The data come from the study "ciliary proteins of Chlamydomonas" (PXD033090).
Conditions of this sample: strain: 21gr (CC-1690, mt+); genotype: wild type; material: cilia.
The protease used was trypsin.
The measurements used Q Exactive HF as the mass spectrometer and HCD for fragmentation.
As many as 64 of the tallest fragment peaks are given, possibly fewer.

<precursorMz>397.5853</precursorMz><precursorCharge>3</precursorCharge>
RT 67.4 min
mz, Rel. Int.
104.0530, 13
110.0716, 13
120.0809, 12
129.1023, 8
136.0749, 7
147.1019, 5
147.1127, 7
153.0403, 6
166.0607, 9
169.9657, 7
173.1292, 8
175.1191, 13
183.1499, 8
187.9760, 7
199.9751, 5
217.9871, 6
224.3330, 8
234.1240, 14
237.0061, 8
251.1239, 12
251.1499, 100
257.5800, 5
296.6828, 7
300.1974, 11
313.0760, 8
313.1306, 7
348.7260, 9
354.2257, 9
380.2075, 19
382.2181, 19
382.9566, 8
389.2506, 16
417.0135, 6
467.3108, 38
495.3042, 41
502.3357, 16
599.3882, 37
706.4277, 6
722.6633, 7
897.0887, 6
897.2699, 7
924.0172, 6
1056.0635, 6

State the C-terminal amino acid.
R = arginine.

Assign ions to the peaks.
mz,ion
175.1191,y1
296.6828,b6^2
300.1974,y5^2
348.7260,y6^2
354.2257,a4
382.2181,b4
389.2506,y3
467.3108,a5
495.3042,b5
502.3357,y4
599.3882,y5

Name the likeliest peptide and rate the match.
RPGALPPILTR
Estimated confidence: 0.99
Other possibilities: none close

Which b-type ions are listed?
b4, b5 and b6.

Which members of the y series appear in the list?
y1, y3, y4, y5 and y6.